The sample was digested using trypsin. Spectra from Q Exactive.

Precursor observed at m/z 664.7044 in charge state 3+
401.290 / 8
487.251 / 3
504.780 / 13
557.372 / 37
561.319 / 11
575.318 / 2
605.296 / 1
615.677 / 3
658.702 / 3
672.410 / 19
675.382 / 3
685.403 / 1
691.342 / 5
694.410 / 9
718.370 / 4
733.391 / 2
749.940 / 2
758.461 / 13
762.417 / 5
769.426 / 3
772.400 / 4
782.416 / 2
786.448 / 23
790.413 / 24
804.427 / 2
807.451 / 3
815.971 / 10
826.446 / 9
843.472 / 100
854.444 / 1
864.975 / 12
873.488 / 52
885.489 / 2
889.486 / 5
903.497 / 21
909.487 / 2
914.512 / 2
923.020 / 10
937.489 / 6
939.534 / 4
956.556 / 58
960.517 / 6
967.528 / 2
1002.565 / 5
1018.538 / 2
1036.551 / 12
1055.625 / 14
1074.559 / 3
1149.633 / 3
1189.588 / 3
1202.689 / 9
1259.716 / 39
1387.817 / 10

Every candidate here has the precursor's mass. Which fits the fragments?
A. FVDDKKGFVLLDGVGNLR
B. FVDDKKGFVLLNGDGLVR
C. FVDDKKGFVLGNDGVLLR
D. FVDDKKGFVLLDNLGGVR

C: FVDDKKGFVLGNDGVLLR. A count of matched b and y ions gives 19 for A, 19 for B, 24 for C and 19 for D.

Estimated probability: 0.99
Identified fragments: y3 401.290 | int DDKK 487.251 | y5 557.372 | b10^2 575.318 | b5 605.296 | y17^3 615.677 | prec-H2O^3 658.702 | y6 672.410 | y13-H2O^2 685.403 | y13^2 694.410 | b13^2 718.370 | b6 733.391 | y14-NH3^2 749.940 | y14^2 758.461 | a7 762.417 | y7-NH3 769.426 | b7-H2O 772.400 | y7 786.448 | b7 790.413 | y15-NH3^2 807.451 | y15^2 815.971 | y8-NH3 826.446 | y8 843.472 | y16-NH3^2 864.975 | y16^2 873.488 | b17^2 909.487 | y17-NH3^2 914.512 | y17^2 923.020 | b8 937.489 | y9-NH3 939.534 | y9 956.556 | b9-H2O 1018.538 | b9 1036.551 | y10 1055.625 | b10 1149.633 | y11 1202.689 | y12 1259.716 | y13 1387.817